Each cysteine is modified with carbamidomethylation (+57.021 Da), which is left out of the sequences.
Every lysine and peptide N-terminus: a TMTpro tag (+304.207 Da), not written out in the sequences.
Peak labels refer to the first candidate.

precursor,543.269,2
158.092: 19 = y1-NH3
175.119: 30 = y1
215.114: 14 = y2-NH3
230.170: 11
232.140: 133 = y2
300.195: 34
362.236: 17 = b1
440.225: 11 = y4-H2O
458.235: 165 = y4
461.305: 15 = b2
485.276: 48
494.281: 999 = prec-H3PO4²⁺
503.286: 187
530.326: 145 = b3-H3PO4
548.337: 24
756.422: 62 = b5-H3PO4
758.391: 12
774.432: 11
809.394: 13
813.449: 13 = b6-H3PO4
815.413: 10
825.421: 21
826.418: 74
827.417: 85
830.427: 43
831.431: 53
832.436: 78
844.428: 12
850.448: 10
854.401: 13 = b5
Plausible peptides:
  GVS[Phospho]PEGR: 0.99
Modifications: phosphorylation on S3
Share of listed intensity explained: 69%
Backbone bonds with an ion: 5 of 6
From protein: Apical junction component 1 homolog (AJM1, C9J069)
Observed mass: 1084.523 Da
Residues the ladder does not order: P4-E5

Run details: The sample is from Homo sapiens. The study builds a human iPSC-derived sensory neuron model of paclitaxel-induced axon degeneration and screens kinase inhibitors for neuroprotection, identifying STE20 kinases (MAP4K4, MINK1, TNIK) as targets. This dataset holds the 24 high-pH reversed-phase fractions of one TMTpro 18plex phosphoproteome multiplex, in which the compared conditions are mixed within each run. Sample details: run type: fraction series; extract: Fe-NTA phosphopeptide enrichment; fraction: 19. Protease: trypsin. Spectra from Orbitrap Ascend, fragmentation method HCD.